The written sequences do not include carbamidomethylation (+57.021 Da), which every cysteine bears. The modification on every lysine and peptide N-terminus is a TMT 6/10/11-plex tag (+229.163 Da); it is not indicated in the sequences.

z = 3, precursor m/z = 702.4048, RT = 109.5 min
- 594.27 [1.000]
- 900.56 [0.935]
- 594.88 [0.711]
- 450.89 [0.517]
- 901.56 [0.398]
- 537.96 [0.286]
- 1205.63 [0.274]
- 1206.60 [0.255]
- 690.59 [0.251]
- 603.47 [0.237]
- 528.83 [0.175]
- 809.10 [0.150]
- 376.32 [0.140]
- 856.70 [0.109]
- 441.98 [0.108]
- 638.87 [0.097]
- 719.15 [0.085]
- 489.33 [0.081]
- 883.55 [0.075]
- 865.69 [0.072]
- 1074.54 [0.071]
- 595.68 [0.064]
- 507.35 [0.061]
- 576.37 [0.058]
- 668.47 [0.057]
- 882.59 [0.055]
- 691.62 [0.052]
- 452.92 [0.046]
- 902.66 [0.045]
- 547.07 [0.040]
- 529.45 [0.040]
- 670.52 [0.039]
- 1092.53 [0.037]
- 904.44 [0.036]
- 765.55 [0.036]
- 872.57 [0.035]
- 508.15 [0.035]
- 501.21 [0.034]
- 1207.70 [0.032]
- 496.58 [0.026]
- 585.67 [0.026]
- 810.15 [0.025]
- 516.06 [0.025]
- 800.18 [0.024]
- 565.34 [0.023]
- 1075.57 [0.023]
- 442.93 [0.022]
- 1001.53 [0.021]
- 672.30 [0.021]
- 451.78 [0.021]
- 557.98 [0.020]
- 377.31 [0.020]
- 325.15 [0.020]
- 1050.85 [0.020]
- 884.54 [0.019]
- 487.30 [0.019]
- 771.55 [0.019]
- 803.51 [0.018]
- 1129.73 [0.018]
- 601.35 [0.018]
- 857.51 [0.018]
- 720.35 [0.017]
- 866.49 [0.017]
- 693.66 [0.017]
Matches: {"NDFIGQSTIPLNSLK": "very strong"}
Precursor mass error: -0.4 ppm
Matched intensity: 72%
Backbone bonds with an ion: 9 of 14
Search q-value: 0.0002
Source protein: 1-phosphatidylinositol 4,5-bisphosphate phosphodiesterase delta-1 (PLCD1, P51178)
Protein's organism: Homo sapiens
Measured neutral mass: 2104.193 Da
Residues the ladder does not order: N1-Q6
Explained peaks: b9-H2O^2 at 594.27, y6 at 900.56, y6^2 at 450.89, y6+i at 901.56, b8-H2O^2 at 537.96, b9 at 1205.63, b9+i at 1206.60, y4 at 690.59, b9^2 at 603.47, b13^2 at 809.10, y1 at 376.32, b14-H2O^2 at 856.70, y2 at 489.33, y6-NH3 at 883.55, b14^2 at 865.69, b8-H2O at 1074.54, y7^2 at 507.35, y3 at 576.37, y6-H2O at 882.59, y4+i at 691.62, b8 at 1092.53, b6 at 904.44, b12^2 at 765.55, b8-H2O+i at 1075.57, y8^2 at 557.98, y1+i at 377.31, y6-NH3+i at 884.54, y5 at 803.51

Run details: Sample organism: Homo sapiens. Conditions of this sample: fraction: 17. enzyme=trypsin. MS2 spectra: CID, acquired on Orbitrap Fusion Lumos. Fragment tolerance: 0.5 m/z.